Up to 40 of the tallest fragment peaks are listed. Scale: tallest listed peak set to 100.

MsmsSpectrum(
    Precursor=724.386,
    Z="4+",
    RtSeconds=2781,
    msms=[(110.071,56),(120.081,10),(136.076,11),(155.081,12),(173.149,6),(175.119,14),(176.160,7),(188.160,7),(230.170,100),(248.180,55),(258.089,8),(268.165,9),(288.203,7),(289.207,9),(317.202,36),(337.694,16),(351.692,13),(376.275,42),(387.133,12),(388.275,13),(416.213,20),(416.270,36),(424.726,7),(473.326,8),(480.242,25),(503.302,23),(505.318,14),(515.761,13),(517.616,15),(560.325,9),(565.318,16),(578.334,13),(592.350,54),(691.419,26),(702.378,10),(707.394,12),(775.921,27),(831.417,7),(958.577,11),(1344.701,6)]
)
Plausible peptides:
  [+229.1629]-FTSHEQAYK[+229.1629]PC[+57.0215]EPGLVSEK[+229.1629] - almost certain, 99%
Modifications: a TMT 6/10/11-plex tag on the N-terminus, a TMT 6/10/11-plex tag on K9, carbamidomethylation on C11 and a TMT 6/10/11-plex tag on K19
Molecular formula: C121[13C]12H207N28[15N]3O38S
Explained intensity: 65%
Cleavages seen: 11 of 18
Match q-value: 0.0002
From protein: Spectrin beta chain (SPTBN2, A0A669F186)
Protein's organism: Oreochromis niloticus
Order not shown by the fragments: F1-S3, Y8-K9, P10-E12, P13-L15
What each peak is: {"y1": 376.275, "y2": 505.318, "y3": 592.350, "y4": 691.419, "y7": 958.577, "y10": 1344.701, "b3": 565.318, "b4": 702.378, "b4²⁺": 351.692, "b5": 831.417, "b5²⁺": 416.213, "b6²⁺": 480.242, "b7²⁺": 515.761, "b9²⁺": 775.921, "b9³⁺": 517.616, "internal-PG": 155.081, "internal-PC[+57.0215]": 258.089, "internal-PGL": 268.165, "internal-PC[+57.0215]E": 387.133, "immonium H": 110.071, "immonium F": 120.081, "immonium Y": 136.076, "cleaved tag": 230.170}

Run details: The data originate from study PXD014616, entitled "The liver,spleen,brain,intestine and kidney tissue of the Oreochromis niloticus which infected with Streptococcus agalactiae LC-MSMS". The material is from Oreochromis niloticus niloticus. Tissue lysis in urea/SDS, reduction, alkylation, trypsin digestion, TMT labelling, pooling, high-pH reversed-phase fractionation, then nanoLC C18 with Q Exactive MS/MS (m/z 350-1300). Recorded for this sample: fraction: 10. The digest was prepared with trypsin. The fragmentation method was HCD, and the measurements were made on Q Exactive.